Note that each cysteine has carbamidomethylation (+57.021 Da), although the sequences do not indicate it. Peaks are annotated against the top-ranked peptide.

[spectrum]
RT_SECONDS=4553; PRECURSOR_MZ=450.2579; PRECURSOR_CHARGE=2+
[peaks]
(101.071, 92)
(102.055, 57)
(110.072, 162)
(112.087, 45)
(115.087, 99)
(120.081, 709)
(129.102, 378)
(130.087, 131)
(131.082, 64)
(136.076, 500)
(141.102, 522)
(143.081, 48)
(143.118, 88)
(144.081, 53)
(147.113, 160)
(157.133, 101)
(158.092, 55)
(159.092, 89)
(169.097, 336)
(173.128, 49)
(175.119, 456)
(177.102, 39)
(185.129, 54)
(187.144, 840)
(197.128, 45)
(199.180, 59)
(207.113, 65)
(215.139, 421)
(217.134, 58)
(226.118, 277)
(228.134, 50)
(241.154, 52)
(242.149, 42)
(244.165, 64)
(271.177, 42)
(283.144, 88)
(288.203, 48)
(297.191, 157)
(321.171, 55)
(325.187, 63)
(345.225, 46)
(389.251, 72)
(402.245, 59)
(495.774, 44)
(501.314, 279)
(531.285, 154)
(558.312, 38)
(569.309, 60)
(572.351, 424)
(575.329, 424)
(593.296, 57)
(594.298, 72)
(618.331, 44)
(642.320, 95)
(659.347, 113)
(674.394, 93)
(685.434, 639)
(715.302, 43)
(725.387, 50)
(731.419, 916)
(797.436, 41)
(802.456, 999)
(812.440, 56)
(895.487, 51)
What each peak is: y1 = 175.12, y2 = 288.20, y3 = 389.25, y4 = 575.33, y5 = 674.39, y6 = 731.42, y7 = 802.46, b2 = 169.10, b3 = 226.12, b4 = 325.19, y1-NH3 = 158.09, y2-NH3 = 271.18, b6-H2O = 594.30, a2 = 141.10, a4 = 297.19, int AGV = 228.13, imm(R-NH3) = 112.09, imm(W) = 159.09
Matches: {"PAGVWTIR": "firm, 99%"}
Chemical formula: C42H66N12O10; Error: -1.4 ppm; From protein: Meprin A subunit alpha (Mep1a, P28825); Species: Mus musculus; Precursor neutral mass: 898.501 Da; Peptide ends: one end was not made by the enzyme

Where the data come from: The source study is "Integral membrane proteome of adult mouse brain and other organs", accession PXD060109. The sample under study is from Mus musculus. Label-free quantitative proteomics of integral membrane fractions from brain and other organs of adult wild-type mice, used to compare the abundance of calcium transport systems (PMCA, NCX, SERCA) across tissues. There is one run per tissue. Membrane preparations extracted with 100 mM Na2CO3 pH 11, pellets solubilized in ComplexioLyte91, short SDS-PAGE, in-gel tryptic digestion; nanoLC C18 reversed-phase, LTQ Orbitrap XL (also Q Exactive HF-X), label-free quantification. Sample conditions: genotype: wild type; material: kidney; extract: integral membrane fraction (carbonate-extracted); time: adult. Protease for the digest: trypsin.